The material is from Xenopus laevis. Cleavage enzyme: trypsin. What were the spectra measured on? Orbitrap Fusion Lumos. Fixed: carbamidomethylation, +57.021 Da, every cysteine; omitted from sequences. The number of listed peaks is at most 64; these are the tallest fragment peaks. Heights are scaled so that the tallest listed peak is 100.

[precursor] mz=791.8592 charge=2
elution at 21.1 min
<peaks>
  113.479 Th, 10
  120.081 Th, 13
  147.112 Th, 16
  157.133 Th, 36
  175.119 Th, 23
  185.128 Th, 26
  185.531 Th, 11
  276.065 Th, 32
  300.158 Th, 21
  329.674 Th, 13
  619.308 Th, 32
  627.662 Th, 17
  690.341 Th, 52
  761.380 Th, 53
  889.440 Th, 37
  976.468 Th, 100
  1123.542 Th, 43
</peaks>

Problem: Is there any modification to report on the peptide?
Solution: None.

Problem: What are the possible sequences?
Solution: ALDCFSQAASEVER
Probability: 99%

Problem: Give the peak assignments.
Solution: y_1 (175.119) | y_5 (619.308) | y_6 (690.341) | y_7 (761.380) | y_8 (889.440) | y_9 (976.468) | y_10 (1123.542) | b_2 (185.128) | b_3 (300.158) | a_2 (157.133) | internal DC (276.065) | F immonium (120.081)

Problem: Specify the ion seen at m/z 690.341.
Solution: The ion y_6 accounts for m/z 690.341: the last 6 residues (ASEVER), charge 1+.